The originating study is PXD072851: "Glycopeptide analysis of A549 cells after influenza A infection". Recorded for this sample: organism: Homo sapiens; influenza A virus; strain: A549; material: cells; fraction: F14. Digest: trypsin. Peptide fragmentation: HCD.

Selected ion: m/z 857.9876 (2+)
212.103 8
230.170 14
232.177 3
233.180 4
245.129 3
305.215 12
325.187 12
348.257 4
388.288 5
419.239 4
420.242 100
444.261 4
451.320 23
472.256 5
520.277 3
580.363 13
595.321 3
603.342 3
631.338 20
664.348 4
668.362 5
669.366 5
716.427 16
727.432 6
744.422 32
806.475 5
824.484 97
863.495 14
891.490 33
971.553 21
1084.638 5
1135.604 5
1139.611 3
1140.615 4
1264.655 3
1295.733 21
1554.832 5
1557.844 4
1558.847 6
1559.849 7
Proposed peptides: {"(tmtpro)-DPNLFPFEK(tmtpro)": "99%"}
Modified residues: a TMTpro tag on the N-terminus and a TMTpro tag on K9
Molecular formula: C69[13C]14H125N13[15N]4O21
Mass error: +1.1 ppm
Share of listed intensity explained: 84%
Protein: Large ribosomal subunit protein mL40 (MRPL40, Q9NQ50)
Fragment annotation: 451.320 [y1+]; 580.363 [y2+]; 727.432 [y3+]; 824.484 [y4+]; 971.553 [y5+]; 1084.638 [y6+]; 1295.733 [y8+]; 420.242 [b1+]; 631.338 [b3+]; 744.422 [b4+]; 891.490 [b5+]; 1135.604 [b7+]; 1264.655 [b8+]; 806.475 [y4-H2O+]; 603.342 [a3+]; 716.427 [a4+]; 863.495 [a5+]; 212.103 [internal PN]; 245.129 [internal FP]; 325.187 [internal PNL]; 472.256 [internal PNLF]; 305.215 [whole tag]